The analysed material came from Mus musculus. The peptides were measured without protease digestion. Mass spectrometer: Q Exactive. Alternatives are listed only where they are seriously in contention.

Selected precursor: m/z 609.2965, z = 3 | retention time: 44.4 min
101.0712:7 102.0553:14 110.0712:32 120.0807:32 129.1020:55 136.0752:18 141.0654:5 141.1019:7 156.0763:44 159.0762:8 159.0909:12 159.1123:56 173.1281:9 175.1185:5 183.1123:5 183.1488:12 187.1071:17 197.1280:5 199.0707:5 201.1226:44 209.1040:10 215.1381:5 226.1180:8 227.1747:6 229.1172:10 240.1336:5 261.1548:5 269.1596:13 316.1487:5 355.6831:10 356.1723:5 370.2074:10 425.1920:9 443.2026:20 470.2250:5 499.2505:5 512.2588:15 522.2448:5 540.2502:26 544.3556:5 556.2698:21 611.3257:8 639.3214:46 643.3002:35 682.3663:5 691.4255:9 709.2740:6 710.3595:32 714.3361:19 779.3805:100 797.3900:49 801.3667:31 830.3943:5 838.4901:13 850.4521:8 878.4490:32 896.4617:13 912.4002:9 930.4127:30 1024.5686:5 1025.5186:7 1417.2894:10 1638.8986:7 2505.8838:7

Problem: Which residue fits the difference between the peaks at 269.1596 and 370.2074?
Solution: Between the peaks lies a gap of 101.0478, matching threonine (T), for which the residue mass is 101.0477.

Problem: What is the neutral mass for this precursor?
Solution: 1824.868 Da = 3 × (m/z − 1.00728).

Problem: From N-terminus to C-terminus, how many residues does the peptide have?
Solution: Number of residues: 18.

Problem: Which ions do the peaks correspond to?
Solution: y1 = 156.0763 | y2 = 269.1596 | y3 = 370.2074 | y4 = 499.2505 | y5 = 556.2698 | y6 = 643.3002 | y7 = 714.3361 | y8 = 801.3667 | y9 = 930.4127 | b2 = 209.1040 | b3 = 356.1723 | b4 = 443.2026 | b5 = 540.2502 | b6 = 639.3214 | b7 = 710.3595 | b7(2+) = 355.6831 | b8 = 797.3900 | b9 = 896.4617 | y9-H2O = 912.4002 | b4-H2O = 425.1920 | b5-H2O = 522.2448 | b8-H2O = 779.3805 | b9-H2O = 878.4490 | a5 = 512.2588 | a6 = 611.3257 | a7 = 682.3663 | internal AS-H2O = 141.0654 | internal AS = 159.0762 | internal SV-CO = 159.1123 | internal SV = 187.1071 | internal PV = 197.1280 | internal VE-CO = 201.1226 | internal TL = 215.1381 | internal VE = 229.1172 | internal SVE = 316.1487 | E immonium = 102.0553 | H immonium = 110.0712 | F immonium = 120.0807

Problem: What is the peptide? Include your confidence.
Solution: HAFSPVASVESASGETLH, 0.99

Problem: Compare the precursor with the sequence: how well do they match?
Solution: m/z (calc) = 609.2954; error = +1.9 ppm.

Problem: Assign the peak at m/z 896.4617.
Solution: m/z 896.4617 is b9: the first 9 residues (HAFSPVASV), charge 1+.

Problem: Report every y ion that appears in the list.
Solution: y1, y2, y3, y4, y5, y6, y7, y8 and y9.

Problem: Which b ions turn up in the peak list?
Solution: b2, b3, b4, b5, b6, b7, b8 and b9.